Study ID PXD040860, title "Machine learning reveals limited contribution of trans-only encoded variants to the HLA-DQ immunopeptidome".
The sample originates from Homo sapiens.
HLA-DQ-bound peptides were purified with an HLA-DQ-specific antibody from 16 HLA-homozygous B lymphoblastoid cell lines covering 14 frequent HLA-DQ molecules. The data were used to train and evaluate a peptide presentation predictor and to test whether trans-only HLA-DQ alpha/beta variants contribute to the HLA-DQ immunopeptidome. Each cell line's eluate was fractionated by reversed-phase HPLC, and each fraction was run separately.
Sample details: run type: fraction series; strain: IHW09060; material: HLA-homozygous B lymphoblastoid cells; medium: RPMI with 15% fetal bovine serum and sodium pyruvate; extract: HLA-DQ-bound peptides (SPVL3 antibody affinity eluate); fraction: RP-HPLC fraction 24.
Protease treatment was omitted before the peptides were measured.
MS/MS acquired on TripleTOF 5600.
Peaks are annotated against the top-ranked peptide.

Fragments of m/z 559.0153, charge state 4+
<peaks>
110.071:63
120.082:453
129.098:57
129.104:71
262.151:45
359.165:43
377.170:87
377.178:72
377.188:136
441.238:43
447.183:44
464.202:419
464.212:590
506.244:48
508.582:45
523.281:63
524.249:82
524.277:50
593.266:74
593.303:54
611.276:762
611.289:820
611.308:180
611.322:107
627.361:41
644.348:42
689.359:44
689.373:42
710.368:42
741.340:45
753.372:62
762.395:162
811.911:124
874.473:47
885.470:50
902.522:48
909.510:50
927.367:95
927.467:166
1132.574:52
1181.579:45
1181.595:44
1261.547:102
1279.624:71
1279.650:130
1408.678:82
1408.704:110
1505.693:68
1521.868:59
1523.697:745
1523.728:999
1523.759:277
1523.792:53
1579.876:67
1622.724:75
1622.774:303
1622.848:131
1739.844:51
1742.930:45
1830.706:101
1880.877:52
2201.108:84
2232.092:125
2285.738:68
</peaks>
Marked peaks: y2 +RS = 262.151, y3 +D = 377.178, y4 +S = 464.212, y5 +F = 611.276, y6 +V = 710.368, b5 = 627.361, b9 = 1132.574, b10 +F = 1279.650, b11 +E = 1408.678, b12 +D = 1523.697, b12 3+ = 508.582, b13 +V = 1622.774, b13 2+ = 811.911, y3-H2O = 359.165, y4-NH3 = 447.183, y5-H2O = 593.266, b7-NH3 = 885.470, b12-H2O = 1505.693, b12-H2O 2+ = 753.372, imm. F = 120.082
Call: INDKRFQETFEDVFSDRS (0.99)
Elemental formula: C97H145N27O34
Error: -5.6 ppm
Explained intensity: 41%
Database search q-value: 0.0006
Protein match: Tartrate-resistant acid phosphatase type 5 (ACP5, P13686)
Protein's organism: Homo sapiens
Stretches of unproven order: I1-R5, F6-T9, R17-S18